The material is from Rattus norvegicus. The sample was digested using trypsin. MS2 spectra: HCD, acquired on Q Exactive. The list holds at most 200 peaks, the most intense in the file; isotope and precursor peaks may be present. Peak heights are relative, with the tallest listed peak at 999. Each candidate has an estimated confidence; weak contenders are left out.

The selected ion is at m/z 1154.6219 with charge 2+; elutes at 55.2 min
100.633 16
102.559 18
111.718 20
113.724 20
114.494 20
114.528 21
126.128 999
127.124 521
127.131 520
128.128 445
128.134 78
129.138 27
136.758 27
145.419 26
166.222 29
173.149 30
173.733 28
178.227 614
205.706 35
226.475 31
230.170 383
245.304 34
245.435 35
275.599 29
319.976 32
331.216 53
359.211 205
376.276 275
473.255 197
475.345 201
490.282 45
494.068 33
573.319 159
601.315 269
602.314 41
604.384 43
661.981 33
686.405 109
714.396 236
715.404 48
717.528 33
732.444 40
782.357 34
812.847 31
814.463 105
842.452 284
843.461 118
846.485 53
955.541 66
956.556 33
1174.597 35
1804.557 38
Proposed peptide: [+229.1629]-ENQLQLSC[+57.0215]FINQEVK[+229.1629], 0.99
Elemental formula: C95[13C]8H168N24[15N]2O31S | Theoretical neutral mass: 2307.2299 Da | Precursor error: -0.3 ppm | Explained intensity: 80% | Bond coverage: 11 of 14 | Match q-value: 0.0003 | Source protein: Ubiquitin carboxyl-terminal hydrolase (Usp14, Q5U2N2) | Taxon: Rattus norvegicus | Observed mass: 2307.229 Da | Residues whose order the peaks leave open: S7-I10
Peak assignments: 376.276 y1; 475.345 y2; 604.384 y3; 732.444 y4; 846.485 y5; 359.211 b1; 473.255 b2; 601.315 b3; 714.396 b4; 842.452 b5; 955.541 b6; 331.216 a1; 573.319 a3; 686.405 a4; 814.463 a5; 230.170 whole tag; 126.128 tag reporter; 127.124 tag reporter; 127.131 tag reporter; 128.128 tag reporter; 128.134 tag reporter; 129.138 tag reporter; 602.314 b3+i; 715.404 b4+i; 843.461 b5+i